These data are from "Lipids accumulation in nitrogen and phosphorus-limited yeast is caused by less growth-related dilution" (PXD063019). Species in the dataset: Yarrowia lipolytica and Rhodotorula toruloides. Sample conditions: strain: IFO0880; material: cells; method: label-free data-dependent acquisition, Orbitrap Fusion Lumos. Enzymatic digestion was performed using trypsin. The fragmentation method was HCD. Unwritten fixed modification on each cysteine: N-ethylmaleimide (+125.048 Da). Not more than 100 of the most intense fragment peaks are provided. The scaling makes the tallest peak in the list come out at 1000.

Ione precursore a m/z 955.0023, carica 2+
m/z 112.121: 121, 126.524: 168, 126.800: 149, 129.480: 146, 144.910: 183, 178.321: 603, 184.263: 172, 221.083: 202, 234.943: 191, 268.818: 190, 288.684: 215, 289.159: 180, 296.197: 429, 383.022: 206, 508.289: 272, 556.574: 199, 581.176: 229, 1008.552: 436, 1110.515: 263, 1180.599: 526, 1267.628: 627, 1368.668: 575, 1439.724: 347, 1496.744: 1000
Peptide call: LTVVGATSGDTGSAAIYGLR, probability 90%
Chemical formula: C82H137N23O29; Calculated monoisotopic mass: 1907.9953 Da; Bond coverage: 7 of 19; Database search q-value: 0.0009; Order not fixed by the main ion series: L1-V4, G9-D10, T11-I16, Y17-R20
Assigned peaks: y4 = 508.289, y10 = 1008.552, y12 = 1180.599, y13 = 1267.628, y14 = 1368.668, y15 = 1439.724, y16 = 1496.744, b3-H2O = 296.197